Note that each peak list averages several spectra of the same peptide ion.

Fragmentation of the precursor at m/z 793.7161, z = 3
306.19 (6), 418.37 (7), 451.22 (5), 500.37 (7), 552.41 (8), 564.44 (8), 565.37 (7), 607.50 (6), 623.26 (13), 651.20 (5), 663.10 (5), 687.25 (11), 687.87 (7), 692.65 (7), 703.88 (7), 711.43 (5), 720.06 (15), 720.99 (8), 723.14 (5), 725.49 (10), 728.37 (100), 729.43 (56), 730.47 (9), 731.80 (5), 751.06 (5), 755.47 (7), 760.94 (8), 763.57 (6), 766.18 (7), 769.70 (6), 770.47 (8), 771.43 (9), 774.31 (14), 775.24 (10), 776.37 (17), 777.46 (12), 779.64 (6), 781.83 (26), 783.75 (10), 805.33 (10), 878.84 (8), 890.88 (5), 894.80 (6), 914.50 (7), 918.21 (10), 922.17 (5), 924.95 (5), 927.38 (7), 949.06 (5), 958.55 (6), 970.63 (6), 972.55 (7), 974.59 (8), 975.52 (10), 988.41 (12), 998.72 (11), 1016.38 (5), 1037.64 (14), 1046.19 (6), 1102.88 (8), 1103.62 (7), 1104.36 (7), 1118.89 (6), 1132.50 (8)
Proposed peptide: (itraq8)-LFEIDPDGTVM(ox)AFADMMR 0.90
Monoisotopic mass: 2378.1263 Da
Cleavages seen: 7 of 17
From protein: Stearoyl-[acyl-carrier-protein] 9-desaturase 7, chloroplastic (FAB2, O22832)
Taxon: Arabidopsis thaliana
Stretches of unproven order: F2-V10, M11-A12, D15-M16
Assigned peaks:
306.19 6 y2
418.37 7 b1
451.22 5 ?
500.37 7 ?
552.41 8 y4
564.44 8 ?
565.37 7 ?
607.50 6 ?
623.26 13 y5
651.20 5 ?
663.10 5 ?
687.25 11 ?
687.87 7 ?
692.65 7 ?
703.88 7 ?
711.43 5 ?
720.06 15 ?
720.99 8 ?
723.14 5 ?
725.49 10 ?
728.37 100 ?
729.43 56 ?
730.47 9 ?
731.80 5 ?
751.06 5 ?
755.47 7 ?
760.94 8 b11-H2O 2+
763.57 6 ?
766.18 7 ?
769.70 6 ?
770.47 8 ?
771.43 9 ?
774.31 14 ?
775.24 10 ?
776.37 17 ?
777.46 12 ?
779.64 6 ?
781.83 26 ?
783.75 10 ?
805.33 10 b12 2+
878.84 8 b13 2+
890.88 5 ?
894.80 6 ?
914.50 7 b14 2+
918.21 10 ?
922.17 5 ?
924.95 5 ?
927.38 7 ?
949.06 5 ?
958.55 6 ?
970.63 6 ?
972.55 7 ?
974.59 8 ?
975.52 10 ?
988.41 12 y8
998.72 11 ?
1016.38 5 ?
1037.64 14 b16 2+
1046.19 6 ?
1102.88 8 b17 2+
1103.62 7 ?
1104.36 7 ?
1118.89 6 ?
1132.50 8 ?

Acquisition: Biological source: Arabidopsis thaliana. Acquired with CID fragmentation. Fragment tolerance: 0.5 m/z.